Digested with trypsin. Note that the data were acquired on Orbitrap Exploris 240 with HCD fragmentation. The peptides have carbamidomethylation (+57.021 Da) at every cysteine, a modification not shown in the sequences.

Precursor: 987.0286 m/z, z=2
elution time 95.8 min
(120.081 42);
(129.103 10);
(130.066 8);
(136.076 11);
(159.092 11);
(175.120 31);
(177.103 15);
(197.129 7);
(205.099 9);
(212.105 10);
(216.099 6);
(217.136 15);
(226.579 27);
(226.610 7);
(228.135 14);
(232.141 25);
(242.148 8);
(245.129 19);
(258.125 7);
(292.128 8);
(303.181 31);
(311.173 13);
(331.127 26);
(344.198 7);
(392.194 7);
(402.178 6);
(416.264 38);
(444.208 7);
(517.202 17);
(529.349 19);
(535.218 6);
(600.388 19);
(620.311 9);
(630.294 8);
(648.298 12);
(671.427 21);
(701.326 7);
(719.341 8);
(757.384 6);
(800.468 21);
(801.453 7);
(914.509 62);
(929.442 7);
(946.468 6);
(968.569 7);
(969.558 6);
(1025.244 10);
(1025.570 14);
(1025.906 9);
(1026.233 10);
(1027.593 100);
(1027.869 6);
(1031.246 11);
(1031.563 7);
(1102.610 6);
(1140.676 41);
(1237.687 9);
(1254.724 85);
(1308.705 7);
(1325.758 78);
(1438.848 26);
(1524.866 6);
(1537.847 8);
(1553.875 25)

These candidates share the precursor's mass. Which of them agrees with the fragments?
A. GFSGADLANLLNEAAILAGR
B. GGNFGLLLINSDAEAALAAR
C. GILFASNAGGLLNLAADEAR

Pick A, GFSGADLANLLNEAAILAGR. The b and y ion matches total 21 for A, 1 for B and 1 for C.

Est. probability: 99%
Annotated peaks: 175.120 [y1], 232.141 [y2], 303.181 [y3], 416.264 [y4], 529.349 [y5], 600.388 [y6], 671.427 [y7], 800.468 [y8], 914.509 [y9], 1027.593 [y10], 1140.676 [y11], 1254.724 [y12], 1325.758 [y13], 1438.848 [y14], 1553.875 [y15], 205.099 [b2], 292.128 [b3], 535.218 [b6], 648.298 [b7], 719.341 [b8], 946.468 [b10], 1237.687 [y12-NH3], 402.178 [b5-H2O], 517.202 [b6-H2O], 630.294 [b7-H2O], 701.326 [b8-H2O], 929.442 [b10-NH3], 177.103 [a2], 620.311 [a7], 216.099 [internal SGA], 228.135 [internal NL], 331.127 [internal SGAD], 120.081 [immonium F]